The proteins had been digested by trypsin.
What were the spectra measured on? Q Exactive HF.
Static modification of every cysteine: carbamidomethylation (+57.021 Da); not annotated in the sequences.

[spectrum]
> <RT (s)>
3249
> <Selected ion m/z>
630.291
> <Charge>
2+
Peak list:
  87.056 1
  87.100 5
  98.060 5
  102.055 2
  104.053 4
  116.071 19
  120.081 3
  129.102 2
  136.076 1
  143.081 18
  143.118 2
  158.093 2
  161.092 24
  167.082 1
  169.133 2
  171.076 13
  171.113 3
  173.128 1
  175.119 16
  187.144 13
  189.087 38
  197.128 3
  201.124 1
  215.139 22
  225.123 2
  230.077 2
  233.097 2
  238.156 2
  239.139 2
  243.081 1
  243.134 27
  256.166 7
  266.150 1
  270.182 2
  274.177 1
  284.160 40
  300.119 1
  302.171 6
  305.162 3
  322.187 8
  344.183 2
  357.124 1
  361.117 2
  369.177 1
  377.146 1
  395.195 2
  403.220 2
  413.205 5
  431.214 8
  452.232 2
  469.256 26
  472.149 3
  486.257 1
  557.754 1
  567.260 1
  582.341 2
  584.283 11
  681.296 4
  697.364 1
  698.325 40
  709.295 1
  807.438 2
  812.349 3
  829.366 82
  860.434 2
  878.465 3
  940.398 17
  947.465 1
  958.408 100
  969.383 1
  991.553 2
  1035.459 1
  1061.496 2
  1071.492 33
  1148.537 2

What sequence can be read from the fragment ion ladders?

The precursor ion at m/z 630.291 carries charge 2+, so its neutral mass is 1258.567 Da.

y ions, from the C-terminus, starting at water plus a proton (19.018):
y1 175.119: +156.101 = R
y2 322.187: +147.068 = F
y3 469.256: +147.069 = F
y4 584.283: +115.027 = D
y5 698.325: +114.042 = N
y6 829.366: +131.041 = M
y7 958.408: +129.042 = E
y8 1071.492: +113.084 = L/I
MH+ minus the last y ion: 188.08 = a gap that could be S + T

b series, reading in from the N-terminus, initial value a proton (1.007):
b2 189.087: +188.080 = a gap that could be G + M, or S + T
b3 302.171: +113.084 = L/I
b4 431.214: +129.043 = E

What the steps support is [188.080]LEMNDFFR; they leave the rest open. Leu and Ile weigh the same, so both are written L.

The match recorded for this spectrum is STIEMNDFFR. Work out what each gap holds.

188.080: ST, 188.080 by calculation
The whole peptide comes to 1258.565 Da, against 1258.567 measured.

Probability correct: 0.99
Peak annotations: 175.119 -> y1 | 322.187 -> y2 | 469.256 -> y3 | 584.283 -> y4 | 698.325 -> y5 | 829.366 -> y6 | 958.408 -> y7 | 1071.492 -> y8 | 189.087 -> b2 | 302.171 -> b3 | 431.214 -> b4 | 158.093 -> y1-NH3 | 305.162 -> y2-NH3 | 452.232 -> y3-NH3 | 567.260 -> y4-NH3 | 681.296 -> y5-NH3 | 940.398 -> y7-H2O | 171.076 -> b2-H2O | 284.160 -> b3-H2O | 413.205 -> b4-H2O | 161.092 -> a2 | 274.177 -> a3 | 403.220 -> a4 | 187.144 -> internal TI-CO | 197.128 -> internal TI-H2O | 215.139 -> internal TI | 225.123 -> internal IE-H2O | 230.077 -> internal ND | 243.134 -> internal IE | 344.183 -> internal TIE | 361.117 -> internal MND | 377.146 -> internal NDF | 87.056 -> Imm-N | 102.055 -> Imm-E | 104.053 -> Imm-M | 120.081 -> Imm-F